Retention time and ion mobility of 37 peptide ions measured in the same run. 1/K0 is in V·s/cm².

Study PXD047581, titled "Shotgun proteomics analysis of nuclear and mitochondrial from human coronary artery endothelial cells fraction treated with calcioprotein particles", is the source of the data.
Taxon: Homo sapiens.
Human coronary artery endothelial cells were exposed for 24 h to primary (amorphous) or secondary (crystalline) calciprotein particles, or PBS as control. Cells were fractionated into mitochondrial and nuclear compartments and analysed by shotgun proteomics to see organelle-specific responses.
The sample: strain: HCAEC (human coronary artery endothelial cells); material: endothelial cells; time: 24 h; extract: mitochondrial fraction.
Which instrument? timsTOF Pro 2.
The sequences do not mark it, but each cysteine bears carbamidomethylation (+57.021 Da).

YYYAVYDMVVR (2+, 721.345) RT 38.5 min; 1/K0 = 0.992
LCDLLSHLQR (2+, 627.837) RT 26.0 min; 1/K0 = 0.966
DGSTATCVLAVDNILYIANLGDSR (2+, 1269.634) RT 52.6 min; 1/K0 = 1.340
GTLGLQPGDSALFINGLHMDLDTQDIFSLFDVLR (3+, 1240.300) RT 54.5 min; 1/K0 = 1.170
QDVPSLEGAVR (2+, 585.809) RT 21.8 min; 1/K0 = 0.891
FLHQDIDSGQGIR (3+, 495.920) RT 16.6 min; 1/K0 = 0.776
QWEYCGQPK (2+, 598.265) RT 13.4 min; 1/K0 = 0.912
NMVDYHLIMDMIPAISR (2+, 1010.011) RT 51.2 min; 1/K0 = 1.196
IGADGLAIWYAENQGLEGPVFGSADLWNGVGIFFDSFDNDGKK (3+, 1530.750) RT 54.4 min; 1/K0 = 1.249
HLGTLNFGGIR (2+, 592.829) RT 24.9 min; 1/K0 = 0.910
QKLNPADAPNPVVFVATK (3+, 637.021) RT 32.0 min; 1/K0 = 0.842
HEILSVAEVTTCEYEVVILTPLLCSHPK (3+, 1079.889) RT 51.4 min; 1/K0 = 1.239
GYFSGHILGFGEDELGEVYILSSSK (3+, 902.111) RT 49.9 min; 1/K0 = 1.116
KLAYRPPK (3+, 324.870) RT 7.6 min; 1/K0 = 0.695
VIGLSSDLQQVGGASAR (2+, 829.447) RT 29.7 min; 1/K0 = 1.046
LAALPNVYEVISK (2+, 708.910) RT 42.8 min; 1/K0 = 0.990
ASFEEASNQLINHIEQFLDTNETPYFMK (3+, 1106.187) RT 53.3 min; 1/K0 = 1.201
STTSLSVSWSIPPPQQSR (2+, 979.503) RT 35.8 min; 1/K0 = 1.124
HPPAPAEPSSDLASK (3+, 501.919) RT 11.5 min; 1/K0 = 0.725
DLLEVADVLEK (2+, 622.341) RT 46.1 min; 1/K0 = 0.921
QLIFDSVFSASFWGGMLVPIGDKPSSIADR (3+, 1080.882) RT 53.5 min; 1/K0 = 1.097
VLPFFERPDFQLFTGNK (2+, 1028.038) RT 48.4 min; 1/K0 = 1.230
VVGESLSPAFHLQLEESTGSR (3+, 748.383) RT 36.1 min; 1/K0 = 0.897
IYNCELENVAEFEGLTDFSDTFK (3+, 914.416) RT 51.0 min; 1/K0 = 1.120
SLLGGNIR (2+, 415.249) RT 18.1 min; 1/K0 = 0.769
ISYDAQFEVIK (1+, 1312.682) RT 31.5 min; 1/K0 = 1.536
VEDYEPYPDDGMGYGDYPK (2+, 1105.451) RT 30.9 min; 1/K0 = 1.224
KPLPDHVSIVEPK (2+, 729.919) RT 17.3 min; 1/K0 = 0.994
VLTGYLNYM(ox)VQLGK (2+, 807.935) RT 37.5 min; 1/K0 = 1.061
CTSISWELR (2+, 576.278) RT 27.0 min; 1/K0 = 0.881
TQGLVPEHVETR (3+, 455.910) RT 13.5 min; 1/K0 = 0.796
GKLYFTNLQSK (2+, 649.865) RT 18.3 min; 1/K0 = 0.947
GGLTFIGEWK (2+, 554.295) RT 38.1 min; 1/K0 = 0.858
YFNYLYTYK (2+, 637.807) RT 16.2 min; 1/K0 = 0.921
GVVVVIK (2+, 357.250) RT 18.2 min; 1/K0 = 0.721
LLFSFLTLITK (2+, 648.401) RT 53.3 min; 1/K0 = 0.939
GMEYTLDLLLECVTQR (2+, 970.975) RT 52.3 min; 1/K0 = 1.224